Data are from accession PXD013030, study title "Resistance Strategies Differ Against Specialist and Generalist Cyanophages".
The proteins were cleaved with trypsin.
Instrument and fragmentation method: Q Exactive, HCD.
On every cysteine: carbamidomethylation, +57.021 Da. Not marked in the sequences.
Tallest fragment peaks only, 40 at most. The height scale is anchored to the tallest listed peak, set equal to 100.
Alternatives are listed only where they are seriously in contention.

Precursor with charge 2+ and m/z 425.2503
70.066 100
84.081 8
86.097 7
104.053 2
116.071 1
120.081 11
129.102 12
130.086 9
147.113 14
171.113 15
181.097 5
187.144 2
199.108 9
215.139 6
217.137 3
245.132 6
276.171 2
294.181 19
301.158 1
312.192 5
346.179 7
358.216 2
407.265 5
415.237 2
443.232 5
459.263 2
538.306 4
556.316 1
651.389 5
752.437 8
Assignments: {"y1 +K": 147.113, "y2 +F": 294.181, "y3 +L": 407.265, "y4 +M": 538.306, "y5 +L": 651.389, "y6 +T": 752.437, "b2 +PT": 199.108, "b3 +L": 312.192, "b4 +M": 443.232, "b5 +L": 556.316, "y1-H2O": 129.102, "y1-NH3": 130.086, "y2-H2O": 276.171, "b2-H2O": 181.097, "a2": 171.113, "a4": 415.237, "int TL-CO": 187.144, "int TL": 215.139, "int LM-CO": 217.137, "int LM": 245.132, "int TLM": 346.179, "int LML": 358.216, "int TLML": 459.263, "Imm-P": 70.066, "Imm-K-NH3": 84.081, "Imm-L/I": 86.097, "Imm-M": 104.053, "Imm-F": 120.081}
Proposed peptide: PTLMLFK
Confidence in the match: 0.75
Other possibilities: PTLMIFK (0.25)
Leucine and isoleucine cannot be told apart here.
Precursor neutral mass: 848.486 Da